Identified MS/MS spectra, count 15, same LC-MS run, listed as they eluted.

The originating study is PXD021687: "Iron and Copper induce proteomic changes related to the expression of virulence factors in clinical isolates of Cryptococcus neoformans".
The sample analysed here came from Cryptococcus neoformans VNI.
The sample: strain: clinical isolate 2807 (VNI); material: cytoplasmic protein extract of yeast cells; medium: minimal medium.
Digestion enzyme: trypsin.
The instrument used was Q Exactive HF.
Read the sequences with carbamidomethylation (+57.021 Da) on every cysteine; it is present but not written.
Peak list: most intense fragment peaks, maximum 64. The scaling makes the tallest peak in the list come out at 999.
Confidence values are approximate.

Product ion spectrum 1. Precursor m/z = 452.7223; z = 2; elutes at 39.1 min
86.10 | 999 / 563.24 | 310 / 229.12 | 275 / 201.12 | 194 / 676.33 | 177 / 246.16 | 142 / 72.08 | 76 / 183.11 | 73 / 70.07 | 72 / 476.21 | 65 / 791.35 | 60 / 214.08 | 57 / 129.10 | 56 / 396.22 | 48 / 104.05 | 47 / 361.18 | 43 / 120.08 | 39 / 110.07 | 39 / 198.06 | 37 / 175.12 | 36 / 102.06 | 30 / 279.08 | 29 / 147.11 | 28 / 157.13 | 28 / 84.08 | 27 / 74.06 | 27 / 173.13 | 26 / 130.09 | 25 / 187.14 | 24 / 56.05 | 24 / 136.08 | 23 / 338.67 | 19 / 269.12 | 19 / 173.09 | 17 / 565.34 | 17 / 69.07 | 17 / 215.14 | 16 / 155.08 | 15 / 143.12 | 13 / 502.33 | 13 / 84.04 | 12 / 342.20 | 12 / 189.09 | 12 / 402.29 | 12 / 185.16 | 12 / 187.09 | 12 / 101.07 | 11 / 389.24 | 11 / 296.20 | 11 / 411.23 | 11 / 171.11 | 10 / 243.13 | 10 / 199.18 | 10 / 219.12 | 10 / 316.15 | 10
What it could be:
1. LDISDDAR (confidence 0.99)
Monoisotopic mass: 903.4298 Da; Protein match: non-chaperonin molecular chaperone ATPase (CNAG_00334, J9VEL7); Location: 255-262; Residues whose order the peaks leave open: none
Identified fragments:
mz,ion
175.12,y1+
246.16,y2+
361.18,y3+
476.21,y4+
563.24,y5+
676.33,y6+
338.67,y6++
791.35,y7+
229.12,b2+
342.20,b3+
411.23,b4-H2O+
201.12,a2+
316.15,int. DIS
86.10,L/I immonium

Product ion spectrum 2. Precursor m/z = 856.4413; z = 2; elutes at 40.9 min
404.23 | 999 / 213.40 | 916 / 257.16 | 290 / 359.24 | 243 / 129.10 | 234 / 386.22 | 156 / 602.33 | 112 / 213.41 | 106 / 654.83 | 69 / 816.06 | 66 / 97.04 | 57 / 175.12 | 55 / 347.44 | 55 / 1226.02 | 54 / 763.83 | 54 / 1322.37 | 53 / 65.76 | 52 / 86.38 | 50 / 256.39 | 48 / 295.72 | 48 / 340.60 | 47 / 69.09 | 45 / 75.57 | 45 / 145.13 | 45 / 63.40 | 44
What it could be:
1. AGKFPTPVSHSEDLAR (confidence 0.90)
Monoisotopic mass: 1710.8689 Da; Protein match: Ribosomal protein (CNAG_02144, J9VQI1); Location: 140-155; Residues whose order the peaks leave open: A1-K3, P5-T6, P7-D13, L14-A15
Identified fragments:
mz,ion
175.12,y1+
359.24,y3+
654.83,y12++
257.16,b3+
404.23,b4+
602.33,b6+
386.22,b4-H2O+

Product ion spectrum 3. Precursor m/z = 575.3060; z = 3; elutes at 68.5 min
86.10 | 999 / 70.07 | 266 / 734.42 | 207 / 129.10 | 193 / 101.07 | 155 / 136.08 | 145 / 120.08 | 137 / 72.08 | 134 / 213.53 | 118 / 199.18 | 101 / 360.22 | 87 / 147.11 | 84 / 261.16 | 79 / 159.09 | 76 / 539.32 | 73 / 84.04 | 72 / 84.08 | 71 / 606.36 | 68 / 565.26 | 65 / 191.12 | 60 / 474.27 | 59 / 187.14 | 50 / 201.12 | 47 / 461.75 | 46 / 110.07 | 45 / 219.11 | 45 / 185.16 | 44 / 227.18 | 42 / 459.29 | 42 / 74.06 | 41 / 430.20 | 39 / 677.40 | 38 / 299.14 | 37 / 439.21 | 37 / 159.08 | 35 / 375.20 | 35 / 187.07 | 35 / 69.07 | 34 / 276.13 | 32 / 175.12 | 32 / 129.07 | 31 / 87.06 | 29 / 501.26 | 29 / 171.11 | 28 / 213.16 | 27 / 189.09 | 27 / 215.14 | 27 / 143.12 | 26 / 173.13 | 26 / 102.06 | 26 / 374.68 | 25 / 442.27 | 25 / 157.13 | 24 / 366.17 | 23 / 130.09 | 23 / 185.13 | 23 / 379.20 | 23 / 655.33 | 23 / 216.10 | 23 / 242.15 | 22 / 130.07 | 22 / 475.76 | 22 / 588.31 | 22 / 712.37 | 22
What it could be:
1. GEKYSPSQIGAFVVNK (confidence 0.99)
Monoisotopic mass: 1722.8941 Da; Protein match: Iron-sulfur cluster biogenesis chaperone, mitochondrial (CNAG_05199, J9VPF5); Location: 145-160; Residues whose order the peaks leave open: G1-E2, K3-S5, P6-Q8
Identified fragments:
mz,ion
147.11,y1+
74.06,y1++
261.16,y2+
360.22,y3+
459.29,y4+
606.36,y5+
677.40,y6+
734.42,y7+
187.07,b2+
565.26,b5+
439.21,b8++
129.10,y1-H2O+
130.09,y1-NH3+
442.27,y4-NH3+
366.17,b7-H2O++
430.20,b8-H2O++
159.08,a2+
129.07,int. GA
143.12,int. IG-CO
171.11,int. IG
191.12,int. AF-CO
216.10,int. SQ
219.11,int. AF
242.15,int. QI
276.13,int. GAF
375.20,int. GAFV
379.20,int. KYS
70.07,P immonium
72.08,V immonium
84.04,E-H2O immonium
84.08,K-NH3 immonium
86.10,L/I immonium
87.06,N immonium
101.07,Q immonium
102.06,E immonium
120.08,F immonium
136.08,Y immonium

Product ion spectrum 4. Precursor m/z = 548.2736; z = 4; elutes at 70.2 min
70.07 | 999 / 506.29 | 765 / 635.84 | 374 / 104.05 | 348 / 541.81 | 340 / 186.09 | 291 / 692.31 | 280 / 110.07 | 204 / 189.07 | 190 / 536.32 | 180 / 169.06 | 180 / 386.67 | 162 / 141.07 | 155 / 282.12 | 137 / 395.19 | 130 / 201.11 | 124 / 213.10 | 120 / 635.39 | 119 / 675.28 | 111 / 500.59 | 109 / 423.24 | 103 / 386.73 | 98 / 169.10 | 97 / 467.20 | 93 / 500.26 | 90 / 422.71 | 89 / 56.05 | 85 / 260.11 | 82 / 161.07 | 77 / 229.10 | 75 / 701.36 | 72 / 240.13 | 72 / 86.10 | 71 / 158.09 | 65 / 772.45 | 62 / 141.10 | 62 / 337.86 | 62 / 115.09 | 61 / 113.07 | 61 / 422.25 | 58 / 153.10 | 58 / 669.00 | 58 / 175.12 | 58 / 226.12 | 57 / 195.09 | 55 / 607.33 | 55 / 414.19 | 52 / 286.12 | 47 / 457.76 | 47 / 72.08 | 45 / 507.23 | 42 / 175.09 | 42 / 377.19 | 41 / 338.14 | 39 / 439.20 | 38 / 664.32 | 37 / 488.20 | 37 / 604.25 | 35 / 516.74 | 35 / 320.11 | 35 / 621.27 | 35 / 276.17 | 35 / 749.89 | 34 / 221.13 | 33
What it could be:
1. ANSGHPGAPMGMAPAAHVLFTR (confidence 0.99)
Monoisotopic mass: 2189.0622 Da; Protein match: Transketolase (CNAG_07445, J9VL23); Location: 26-47; Residues whose order the peaks leave open: A1-N2, S3-H5, P6-G7
Identified fragments:
mz,ion
175.12,y1+
276.17,y2+
423.24,y3+
536.32,y4+
635.39,y5+
772.45,y6+
386.73,y6++
422.25,y7++
457.76,y8++
506.29,y9++
337.86,y9+++
541.81,y10++
607.33,y11++
635.84,y12++
701.36,y13++
749.89,y14++
500.26,y14+++
669.00,y20+++
186.09,b2+
467.20,b5+
621.27,b7+
692.31,b8+
395.19,b9++
169.06,b2-NH3+
604.25,b7-NH3+
675.28,b8-NH3+
338.14,b8-NH3++
386.67,b9-NH3++
158.09,a2+
439.20,a5+
664.32,a8+
141.10,int. AP-CO
161.07,int. MG-CO
169.10,int. AP
189.07,int. MG
195.09,int. GH
201.11,int. PM-CO
226.12,int. PGA
229.10,int. PM
240.13,int. APA
260.11,int. GMA
282.12,int. SGH
286.12,int. PMG
320.11,int. MGM
377.19,int. PAAH
488.20,int. PMGMA
70.07,P immonium
72.08,V immonium
86.10,L/I immonium
104.05,M immonium
110.07,H immonium
500.59,y14+++ isotope

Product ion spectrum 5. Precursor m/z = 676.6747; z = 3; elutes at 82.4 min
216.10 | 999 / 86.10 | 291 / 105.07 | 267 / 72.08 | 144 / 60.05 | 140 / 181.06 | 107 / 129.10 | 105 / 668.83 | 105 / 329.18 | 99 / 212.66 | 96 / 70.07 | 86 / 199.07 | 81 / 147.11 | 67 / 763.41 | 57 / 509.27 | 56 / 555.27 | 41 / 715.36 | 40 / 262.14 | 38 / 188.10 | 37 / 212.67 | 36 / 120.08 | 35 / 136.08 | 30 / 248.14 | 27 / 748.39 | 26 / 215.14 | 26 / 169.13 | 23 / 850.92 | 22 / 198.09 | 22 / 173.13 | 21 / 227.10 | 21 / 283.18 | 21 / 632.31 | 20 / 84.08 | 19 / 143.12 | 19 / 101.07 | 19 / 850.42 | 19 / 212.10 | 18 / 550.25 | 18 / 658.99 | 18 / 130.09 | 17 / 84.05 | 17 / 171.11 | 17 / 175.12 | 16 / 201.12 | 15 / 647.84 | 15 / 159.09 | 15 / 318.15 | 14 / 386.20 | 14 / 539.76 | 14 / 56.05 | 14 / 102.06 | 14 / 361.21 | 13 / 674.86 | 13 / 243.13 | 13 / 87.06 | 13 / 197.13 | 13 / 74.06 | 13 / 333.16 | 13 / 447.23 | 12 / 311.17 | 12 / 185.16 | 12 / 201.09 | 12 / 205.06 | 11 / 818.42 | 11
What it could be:
1. SQIGM[+15.9949]FSFTGLKPEQVDK (confidence 0.99)
Monoisotopic mass: 2027.0034 Da; Protein match: Aspartate aminotransferase (CNAG_06088, J9W2G0); Location: 375-392; Residues whose order the peaks leave open: S1-Q2, S7-K12, P13-Q15
Identified fragments:
mz,ion
147.11,y1+
74.06,y1++
262.14,y2+
361.21,y3+
715.36,y6+
674.86,y12++
748.39,y13++
850.42,y15++
216.10,b2+
329.18,b3+
386.20,b4+
129.10,y1-H2O+
130.09,y1-NH3+
818.42,y15-CH4SO++
198.09,b2-H2O+
199.07,b2-NH3+
311.17,b3-H2O+
60.05,a1+
188.10,a2+
143.12,int. IG-CO
171.11,int. IG
205.06,int. GM[+15.9949]
227.10,int. PE
318.15,int. IGM[+15.9949]
70.07,P immonium
72.08,V immonium
84.05,E-H2O immonium
84.08,K-NH3 immonium
86.10,L/I immonium
101.07,Q immonium
102.06,E immonium
120.08,F immonium
850.92,y15++ isotope

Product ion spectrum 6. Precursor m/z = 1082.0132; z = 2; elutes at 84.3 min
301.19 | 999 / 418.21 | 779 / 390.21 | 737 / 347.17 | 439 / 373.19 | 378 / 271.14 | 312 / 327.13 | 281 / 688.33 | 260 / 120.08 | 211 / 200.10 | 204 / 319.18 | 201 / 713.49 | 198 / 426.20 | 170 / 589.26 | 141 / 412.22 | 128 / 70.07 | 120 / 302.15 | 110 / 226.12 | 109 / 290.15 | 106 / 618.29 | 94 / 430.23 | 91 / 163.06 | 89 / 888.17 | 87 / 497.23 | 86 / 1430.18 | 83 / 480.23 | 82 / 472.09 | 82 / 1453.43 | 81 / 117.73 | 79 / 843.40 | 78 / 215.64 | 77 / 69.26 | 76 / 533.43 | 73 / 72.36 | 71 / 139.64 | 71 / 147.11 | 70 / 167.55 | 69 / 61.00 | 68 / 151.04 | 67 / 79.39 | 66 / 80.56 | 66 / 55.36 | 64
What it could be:
1. AGAFAPNDVYVPAGNTGMEPGK (confidence 0.90)
Monoisotopic mass: 2162.0103 Da; Protein match: 60S acidic ribosomal protein P0 (CNAG_03577, J9VVZ9); Location: 111-132; Residues whose order the peaks leave open: A1-A3, P6-V9, Y10-T16, G17-M18, P20-G21
Identified fragments:
mz,ion
147.11,y1+
301.19,y3+
430.23,y4+
618.29,y6+
200.10,b3+
347.17,b4+
418.21,b5+
843.40,b9+
412.22,y4-H2O+
319.18,a4+
390.21,a5+
226.12,int. PAG
290.15,int. AFA
327.13,int. PND
426.20,int. PNDV
589.26,int. PNDVY
688.33,int. PNDVYV
70.07,P immonium
120.08,F immonium

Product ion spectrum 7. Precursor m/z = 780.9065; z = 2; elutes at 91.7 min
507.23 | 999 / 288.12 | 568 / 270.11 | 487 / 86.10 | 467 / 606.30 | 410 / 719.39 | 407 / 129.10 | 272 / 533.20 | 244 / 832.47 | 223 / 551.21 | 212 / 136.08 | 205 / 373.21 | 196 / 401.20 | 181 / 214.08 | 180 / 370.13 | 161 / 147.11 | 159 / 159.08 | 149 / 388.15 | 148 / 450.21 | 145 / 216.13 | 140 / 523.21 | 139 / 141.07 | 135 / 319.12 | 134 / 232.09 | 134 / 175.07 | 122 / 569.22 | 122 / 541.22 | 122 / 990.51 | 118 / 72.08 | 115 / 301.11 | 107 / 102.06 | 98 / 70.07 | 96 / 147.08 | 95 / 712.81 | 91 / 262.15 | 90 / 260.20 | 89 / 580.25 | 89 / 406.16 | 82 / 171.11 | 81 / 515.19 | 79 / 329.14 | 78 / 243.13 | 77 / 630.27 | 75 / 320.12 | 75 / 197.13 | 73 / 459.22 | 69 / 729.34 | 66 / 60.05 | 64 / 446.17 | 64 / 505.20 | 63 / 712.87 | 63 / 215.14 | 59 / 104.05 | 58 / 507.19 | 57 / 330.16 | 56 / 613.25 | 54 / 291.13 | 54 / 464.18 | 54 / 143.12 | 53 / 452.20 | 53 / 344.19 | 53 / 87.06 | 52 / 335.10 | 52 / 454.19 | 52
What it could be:
1. ASEINDVILVGGMSR (confidence 0.99)
Monoisotopic mass: 1559.7977 Da; Protein match: Iron-sulfur cluster biogenesis chaperone, mitochondrial (CNAG_05199, J9VPF5); Location: 364-378; Residues whose order the peaks leave open: A1-S2, N5-D6, G12-M13, S14-R15
Identified fragments:
mz,ion
262.15,y2+
450.21,y4+
507.23,y5+
606.30,y6+
719.39,y7+
832.47,y8+
159.08,b2+
288.12,b3+
401.20,b4+
630.27,b6+
729.34,b7+
141.07,b2-H2O+
270.11,b3-H2O+
613.25,b6-NH3+
373.21,a4+
215.14,int. EI-CO
243.13,int. EI
329.14,int. NDV
330.16,int. SEI
60.05,S immonium
72.08,V immonium
86.10,L/I immonium
87.06,N immonium
102.06,E immonium
104.05,M immonium

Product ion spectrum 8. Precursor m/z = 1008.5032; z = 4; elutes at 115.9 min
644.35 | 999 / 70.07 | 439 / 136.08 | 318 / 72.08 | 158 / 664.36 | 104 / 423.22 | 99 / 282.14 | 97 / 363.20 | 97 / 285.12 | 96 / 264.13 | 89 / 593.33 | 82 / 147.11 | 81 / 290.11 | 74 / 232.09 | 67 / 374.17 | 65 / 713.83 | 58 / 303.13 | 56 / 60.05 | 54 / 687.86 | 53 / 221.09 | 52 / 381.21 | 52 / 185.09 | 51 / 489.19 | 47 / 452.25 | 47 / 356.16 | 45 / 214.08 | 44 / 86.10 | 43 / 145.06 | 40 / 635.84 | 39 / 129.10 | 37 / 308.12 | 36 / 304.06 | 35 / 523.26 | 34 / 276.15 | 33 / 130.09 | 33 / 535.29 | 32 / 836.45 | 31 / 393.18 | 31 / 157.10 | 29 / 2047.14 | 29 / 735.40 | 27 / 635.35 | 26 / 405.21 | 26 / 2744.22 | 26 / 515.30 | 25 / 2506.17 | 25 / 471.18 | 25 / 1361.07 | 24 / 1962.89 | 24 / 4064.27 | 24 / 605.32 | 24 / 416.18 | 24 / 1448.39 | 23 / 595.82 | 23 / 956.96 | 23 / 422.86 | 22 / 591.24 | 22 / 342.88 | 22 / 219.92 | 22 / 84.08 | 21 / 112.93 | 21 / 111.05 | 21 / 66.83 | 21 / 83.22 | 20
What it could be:
1. SGSAADTQAIADVVHQHAQVYTSVYGSPPSVATAAGLFEK (confidence 0.90)
Monoisotopic mass: 4029.9708 Da; Protein match: Proteasome subunit beta (CNAG_03816, J9VG16); Location: 66-105; Residues whose order the peaks leave open: S1-G2, T7-G26, P29-A32, G36-L37
Identified fragments:
mz,ion
147.11,y1+
276.15,y2+
423.22,y3+
593.33,y5+
664.36,y6+
735.40,y7+
836.45,y8+
595.82,y12++
644.35,y13++
687.86,y14++
145.06,b2+
232.09,b3+
303.13,b4+
374.17,b5+
489.19,b6+
129.10,y1-H2O+
130.09,y1-NH3+
405.21,y3-H2O+
635.35,y13-H2O++
214.08,b3-H2O+
285.12,b4-H2O+
356.16,b5-H2O+
60.05,a1+
157.10,int. SP-CO
185.09,int. SP
221.09,int. YG
264.13,int. SPP-H2O
282.14,int. SPP
290.11,int. YGS-H2O
308.12,int. YGS
381.21,int. PPSV
416.18,int. ADTQ
452.25,int. PPSVA
70.07,P immonium
72.08,V immonium
84.08,K-NH3 immonium
86.10,L/I immonium
136.08,Y immonium
635.84,y13-H2O++ isotope

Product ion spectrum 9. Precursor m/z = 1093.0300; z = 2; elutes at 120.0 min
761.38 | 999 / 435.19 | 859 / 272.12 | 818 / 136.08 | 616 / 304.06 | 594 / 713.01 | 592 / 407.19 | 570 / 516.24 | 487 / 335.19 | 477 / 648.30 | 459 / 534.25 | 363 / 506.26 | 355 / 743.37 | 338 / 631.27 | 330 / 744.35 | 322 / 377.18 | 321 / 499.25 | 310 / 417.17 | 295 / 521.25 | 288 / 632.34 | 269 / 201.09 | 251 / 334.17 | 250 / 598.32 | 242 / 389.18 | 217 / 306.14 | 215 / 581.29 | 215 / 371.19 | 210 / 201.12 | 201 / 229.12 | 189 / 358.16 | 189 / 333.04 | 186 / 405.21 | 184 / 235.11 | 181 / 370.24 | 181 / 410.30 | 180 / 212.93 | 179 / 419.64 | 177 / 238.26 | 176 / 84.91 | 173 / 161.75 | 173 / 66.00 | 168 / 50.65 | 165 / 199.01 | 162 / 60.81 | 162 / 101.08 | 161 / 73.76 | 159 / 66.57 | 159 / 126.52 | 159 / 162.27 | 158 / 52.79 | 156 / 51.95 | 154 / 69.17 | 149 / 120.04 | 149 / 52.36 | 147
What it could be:
1. EAAYVNIPVIAFCDTDASTK (confidence 0.90)
Monoisotopic mass: 2184.0409 Da; Protein match: Small ribosomal subunit protein uS2 (RPS0, J9VYP1); Location: 138-157; Residues whose order the peaks leave open: E1-A2, P8-T15, D16-A17, S18-K20
Identified fragments:
mz,ion
335.19,y3+
521.25,y5+
201.09,b2+
272.12,b3+
435.19,b4+
534.25,b5+
648.30,b6+
761.38,b7+
417.17,b4-H2O+
516.24,b5-H2O+
631.27,b6-NH3+
743.37,b7-H2O+
744.35,b7-NH3+
407.19,a4+
506.26,a5+
235.11,int. AY
306.14,int. AAY
334.17,int. AYV
377.18,int. YVN
405.21,int. AAYV
136.08,Y immonium

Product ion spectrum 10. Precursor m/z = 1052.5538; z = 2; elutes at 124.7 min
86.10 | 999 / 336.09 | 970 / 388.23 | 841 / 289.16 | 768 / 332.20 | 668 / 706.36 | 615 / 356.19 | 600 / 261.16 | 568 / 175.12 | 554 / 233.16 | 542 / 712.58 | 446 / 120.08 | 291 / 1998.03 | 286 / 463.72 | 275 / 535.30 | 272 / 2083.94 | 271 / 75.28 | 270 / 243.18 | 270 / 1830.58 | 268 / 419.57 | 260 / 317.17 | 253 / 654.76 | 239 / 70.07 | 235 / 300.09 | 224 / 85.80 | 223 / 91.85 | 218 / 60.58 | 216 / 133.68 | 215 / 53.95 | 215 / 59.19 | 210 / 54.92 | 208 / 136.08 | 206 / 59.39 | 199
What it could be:
1. FIAANNNELLANLGNFVNR (confidence 0.90)
Monoisotopic mass: 2103.0861 Da; Protein match: methionine--tRNA ligase (CNAG_01305, J9VK45); Location: 420-438; Residues whose order the peaks leave open: F1-I2, A4-L13, G14-N15
Identified fragments:
mz,ion
175.12,y1+
289.16,y2+
388.23,y3+
535.30,y4+
706.36,y6+
261.16,b2+
332.20,b3+
233.16,a2+
356.19,int. ANLG
86.10,L/I immonium
120.08,F immonium

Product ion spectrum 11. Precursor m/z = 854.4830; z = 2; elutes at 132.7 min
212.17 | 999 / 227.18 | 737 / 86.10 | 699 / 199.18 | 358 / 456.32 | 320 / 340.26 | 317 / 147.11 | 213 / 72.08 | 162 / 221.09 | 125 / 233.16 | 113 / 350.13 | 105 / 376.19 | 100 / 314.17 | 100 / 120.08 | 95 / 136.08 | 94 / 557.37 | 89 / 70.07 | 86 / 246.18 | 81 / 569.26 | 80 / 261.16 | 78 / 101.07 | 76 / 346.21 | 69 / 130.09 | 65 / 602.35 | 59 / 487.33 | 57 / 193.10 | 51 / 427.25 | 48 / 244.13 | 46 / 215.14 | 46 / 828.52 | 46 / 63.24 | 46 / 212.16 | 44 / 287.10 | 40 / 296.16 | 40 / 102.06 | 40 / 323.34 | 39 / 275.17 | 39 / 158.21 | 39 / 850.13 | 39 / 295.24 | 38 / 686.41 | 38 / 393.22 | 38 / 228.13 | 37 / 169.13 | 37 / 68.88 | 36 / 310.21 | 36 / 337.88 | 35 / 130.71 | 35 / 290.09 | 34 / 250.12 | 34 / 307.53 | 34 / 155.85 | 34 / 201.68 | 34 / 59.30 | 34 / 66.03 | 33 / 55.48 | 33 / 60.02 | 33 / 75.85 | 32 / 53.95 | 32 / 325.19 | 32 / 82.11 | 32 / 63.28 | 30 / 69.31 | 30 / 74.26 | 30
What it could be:
1. LLLFDYDGTLTPIVK (confidence 0.99)
Monoisotopic mass: 1706.9495 Da; Protein match: Trehalose-6-phosphate phosphatase (TPS2, Q059G6); Location: 701-715; Residues whose order the peaks leave open: Y6-D7, G8-L10, P12-I13
Identified fragments:
mz,ion
147.11,y1+
246.18,y2+
456.32,y4+
557.37,y5+
828.52,y8+
227.18,b2+
340.26,b3+
487.33,b4+
602.35,b5+
130.09,y1-NH3+
199.18,a2+
215.14,int. TL
233.16,int. LF-CO
261.16,int. LF
310.21,int. PIV
376.19,int. LFD
70.07,P immonium
72.08,V immonium
86.10,L/I immonium
120.08,F immonium
136.08,Y immonium

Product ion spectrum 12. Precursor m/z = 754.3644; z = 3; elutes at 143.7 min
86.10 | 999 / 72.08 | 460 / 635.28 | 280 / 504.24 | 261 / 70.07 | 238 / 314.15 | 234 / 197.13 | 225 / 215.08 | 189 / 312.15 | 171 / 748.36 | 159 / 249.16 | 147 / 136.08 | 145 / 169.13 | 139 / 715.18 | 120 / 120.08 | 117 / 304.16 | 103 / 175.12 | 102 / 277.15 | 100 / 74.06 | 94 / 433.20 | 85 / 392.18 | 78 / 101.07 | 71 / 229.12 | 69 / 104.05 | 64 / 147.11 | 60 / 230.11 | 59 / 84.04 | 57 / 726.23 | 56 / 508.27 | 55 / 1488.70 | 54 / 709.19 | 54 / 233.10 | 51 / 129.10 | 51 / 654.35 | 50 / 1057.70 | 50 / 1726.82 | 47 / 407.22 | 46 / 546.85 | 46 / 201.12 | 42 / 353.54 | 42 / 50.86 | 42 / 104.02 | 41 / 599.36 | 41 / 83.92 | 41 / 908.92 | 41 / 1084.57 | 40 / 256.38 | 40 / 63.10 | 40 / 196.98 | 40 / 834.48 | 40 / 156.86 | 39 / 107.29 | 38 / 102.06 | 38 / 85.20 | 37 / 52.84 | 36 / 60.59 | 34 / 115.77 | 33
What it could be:
1. LYDTYGFPVDLTQIMAEER (confidence 0.90)
Monoisotopic mass: 2260.0722 Da; Protein match: Alanine--tRNA ligase (ALA1, J9VWG2); Location: 475-493; Residues whose order the peaks leave open: L1-Y2, T4-Q13
Identified fragments:
mz,ion
175.12,y1+
304.16,y2+
433.20,y3+
504.24,y4+
635.28,y5+
748.36,y6+
277.15,b2+
392.18,b3+
249.16,a2+
169.13,int. PV-CO
197.13,int. PV
201.12,int. DL-CO
229.12,int. DL
230.11,int. TQ
312.15,int. PVD
654.35,int. PVDLTQ
70.07,P immonium
72.08,V immonium
74.06,T immonium
84.04,E-H2O immonium
86.10,L/I immonium
101.07,Q immonium
102.06,E immonium
104.05,M immonium
120.08,F immonium
136.08,Y immonium

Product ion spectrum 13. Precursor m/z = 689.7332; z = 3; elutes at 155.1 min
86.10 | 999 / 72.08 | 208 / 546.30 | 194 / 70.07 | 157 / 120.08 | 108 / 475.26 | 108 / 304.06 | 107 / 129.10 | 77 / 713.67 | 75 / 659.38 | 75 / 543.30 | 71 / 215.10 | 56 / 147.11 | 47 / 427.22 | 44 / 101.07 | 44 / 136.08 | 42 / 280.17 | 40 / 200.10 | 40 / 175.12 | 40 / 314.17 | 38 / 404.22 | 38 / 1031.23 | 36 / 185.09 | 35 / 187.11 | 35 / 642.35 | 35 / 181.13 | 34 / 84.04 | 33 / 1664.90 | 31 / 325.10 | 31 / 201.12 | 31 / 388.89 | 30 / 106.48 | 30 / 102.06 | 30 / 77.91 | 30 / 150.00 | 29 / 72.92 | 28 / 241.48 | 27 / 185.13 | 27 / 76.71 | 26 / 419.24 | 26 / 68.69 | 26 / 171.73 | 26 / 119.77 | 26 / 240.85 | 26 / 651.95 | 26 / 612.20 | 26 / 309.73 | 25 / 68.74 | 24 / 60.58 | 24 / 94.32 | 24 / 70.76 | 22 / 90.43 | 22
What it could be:
1. KISALQDILPSLEIAAQTR (confidence 0.90)
Monoisotopic mass: 2066.1736 Da; Protein match: Hsp60-like protein (CNAG_03891, J9VJ21); Location: 252-270; Residues whose order the peaks leave open: K1-L9, P10-E13, Q17-T18
Identified fragments:
mz,ion
175.12,y1+
404.22,y3+
475.26,y4+
546.30,y5+
659.38,y6+
543.30,y10++
185.09,int. PS
185.13,int. AL
200.10,int. AQ
201.12,int. IS
314.17,int. EIA
427.22,int. PSLE
70.07,P immonium
84.04,E-H2O immonium
86.10,L/I immonium
101.07,Q immonium
102.06,E immonium

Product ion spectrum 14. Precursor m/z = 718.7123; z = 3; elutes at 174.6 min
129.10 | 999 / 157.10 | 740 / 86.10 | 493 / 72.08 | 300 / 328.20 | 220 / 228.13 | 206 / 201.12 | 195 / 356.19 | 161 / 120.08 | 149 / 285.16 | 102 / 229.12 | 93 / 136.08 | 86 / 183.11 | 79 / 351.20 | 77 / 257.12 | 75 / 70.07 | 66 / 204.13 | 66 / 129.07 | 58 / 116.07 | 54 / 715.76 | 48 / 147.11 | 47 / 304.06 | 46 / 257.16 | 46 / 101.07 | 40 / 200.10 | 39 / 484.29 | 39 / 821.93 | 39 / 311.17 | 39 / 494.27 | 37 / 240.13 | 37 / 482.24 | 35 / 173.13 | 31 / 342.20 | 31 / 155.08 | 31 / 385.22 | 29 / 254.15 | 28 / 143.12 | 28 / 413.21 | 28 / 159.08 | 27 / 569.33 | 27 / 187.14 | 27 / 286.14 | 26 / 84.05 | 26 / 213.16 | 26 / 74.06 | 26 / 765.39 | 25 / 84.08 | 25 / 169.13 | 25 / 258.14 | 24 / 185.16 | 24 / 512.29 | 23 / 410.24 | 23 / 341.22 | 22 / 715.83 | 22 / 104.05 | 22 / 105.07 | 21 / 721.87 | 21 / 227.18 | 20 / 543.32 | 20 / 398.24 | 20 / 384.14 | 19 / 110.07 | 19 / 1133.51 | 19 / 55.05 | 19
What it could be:
1. GVAGAGVLSLYDKAQELMFGK (confidence 0.99)
Monoisotopic mass: 2153.1191 Da; Protein match: ADP/ATP translocase (CNAG_06101, J9VY34); Location: 286-306; Residues whose order the peaks leave open: G1-V2, L10-L17
Identified fragments:
mz,ion
147.11,y1+
74.06,y1++
204.13,y2+
351.20,y3+
482.24,y4+
721.87,y12++
765.39,y13++
821.93,y14++
157.10,b2+
228.13,b3+
285.16,b4+
356.19,b5+
413.21,b6+
512.29,b7+
494.27,b7-H2O+
129.10,a2+
257.16,a4+
328.20,a5+
385.22,a6+
484.29,a7+
129.07,int. AG
173.13,int. LS-CO
183.11,int. LS-H2O
185.16,int. VL-CO
200.10,int. AQ
201.12,int. LS
213.16,int. VL
257.12,int. AGAG
341.22,int. AGVL
72.08,V immonium
84.05,E-H2O immonium
84.08,K-NH3 immonium
86.10,L/I immonium
101.07,Q immonium
104.05,M immonium
120.08,F immonium
136.08,Y immonium

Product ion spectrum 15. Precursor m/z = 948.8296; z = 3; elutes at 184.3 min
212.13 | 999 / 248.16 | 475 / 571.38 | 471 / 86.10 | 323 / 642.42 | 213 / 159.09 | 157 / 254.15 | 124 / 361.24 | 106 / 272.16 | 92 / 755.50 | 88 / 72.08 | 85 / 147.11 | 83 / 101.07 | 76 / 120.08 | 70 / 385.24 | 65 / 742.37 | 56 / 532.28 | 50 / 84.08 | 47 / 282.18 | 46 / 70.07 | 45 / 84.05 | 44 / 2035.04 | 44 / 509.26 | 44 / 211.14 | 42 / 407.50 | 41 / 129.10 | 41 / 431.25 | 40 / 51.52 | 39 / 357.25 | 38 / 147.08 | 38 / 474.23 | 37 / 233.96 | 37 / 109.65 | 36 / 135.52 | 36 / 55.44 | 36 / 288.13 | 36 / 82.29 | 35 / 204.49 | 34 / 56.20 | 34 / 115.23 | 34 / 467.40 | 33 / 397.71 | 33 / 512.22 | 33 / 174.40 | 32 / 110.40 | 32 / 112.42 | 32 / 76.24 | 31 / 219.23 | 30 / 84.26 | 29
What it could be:
1. GTIIM[+15.9949]NLLSDAAQSQTWNEIAPLITK (confidence 0.90)
Monoisotopic mass: 2843.4739 Da; Protein match: Ketol-acid reductoisomerase, mitochondrial (CNAG_05725, J9VP67); Location: 140-165; Residues whose order the peaks leave open: G1-I3, N6-E19, P22-L23
Identified fragments:
mz,ion
147.11,y1+
248.16,y2+
361.24,y3+
571.38,y5+
642.42,y6+
755.50,y7+
272.16,b3+
385.24,b4+
532.28,b5+
129.10,y1-H2O+
254.15,b3-H2O+
742.37,b7-NH3+
357.25,a4+
211.14,int. PL
282.18,int. IAP
288.13,int. TW
70.07,P immonium
84.05,E-H2O immonium
84.08,K-NH3 immonium
86.10,L/I immonium
101.07,Q immonium
159.09,W immonium